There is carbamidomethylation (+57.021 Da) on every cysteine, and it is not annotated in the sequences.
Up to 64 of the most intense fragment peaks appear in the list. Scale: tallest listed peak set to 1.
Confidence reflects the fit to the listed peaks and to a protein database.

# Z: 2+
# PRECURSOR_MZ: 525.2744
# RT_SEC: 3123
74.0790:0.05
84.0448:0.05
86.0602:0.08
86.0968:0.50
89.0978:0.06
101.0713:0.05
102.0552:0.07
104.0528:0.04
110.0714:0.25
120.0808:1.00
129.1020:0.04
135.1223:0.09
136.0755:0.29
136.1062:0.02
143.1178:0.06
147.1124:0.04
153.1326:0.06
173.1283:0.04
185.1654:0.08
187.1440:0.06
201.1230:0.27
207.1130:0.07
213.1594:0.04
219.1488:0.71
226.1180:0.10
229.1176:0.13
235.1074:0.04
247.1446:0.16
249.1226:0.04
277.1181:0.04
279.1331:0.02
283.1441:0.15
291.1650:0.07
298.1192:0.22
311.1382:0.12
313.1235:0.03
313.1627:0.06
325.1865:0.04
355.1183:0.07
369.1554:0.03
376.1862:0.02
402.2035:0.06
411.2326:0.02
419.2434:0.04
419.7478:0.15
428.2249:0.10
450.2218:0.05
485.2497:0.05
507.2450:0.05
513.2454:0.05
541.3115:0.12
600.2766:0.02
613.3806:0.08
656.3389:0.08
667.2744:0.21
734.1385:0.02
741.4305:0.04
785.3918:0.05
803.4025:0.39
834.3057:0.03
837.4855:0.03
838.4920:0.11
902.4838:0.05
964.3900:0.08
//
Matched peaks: y1 +K at 147.1124, y3 +SG at 291.1650, y4 +H at 428.2249, y5 +L at 541.3115, y6 +D at 656.3389, y7 +F at 803.4025, y7++ at 402.2035, y8 +V at 902.4838, b2 +FV at 247.1446, y1-H2O at 129.1020, y7-H2O at 785.3918, a2 at 219.1488, int DL-CO at 201.1230, int DL at 229.1176, int FDL at 376.1862, int FDLH at 513.2454, L/I immonium at 86.0968, H immonium at 110.0714, F immonium at 120.0808
Proposed peptide: FVFDLHSGK
How sure: 99%
Mods: none; Molecular formula: C50H72N12O13; Mass error: +0.1 ppm; From protein: Endoplasmic reticulum resident protein 44 (ERP44, Q9BS26); Taxon: Homo sapiens; Order not shown by the fragments: S7-G8

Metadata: The biological material was derived from Homo sapiens. Recorded for this sample: strain: HCA2-hTert; material: primary fibroblasts; genotype: ATG7 knockout; treatment: heavy SILAC labeling (13C6 Arg, 13C6 Lys); time: 4 days of labeling; medium: SILAC MEM with 15% dialyzed FBS; setting: confluent quiescent culture. Ions fragmented via HCD.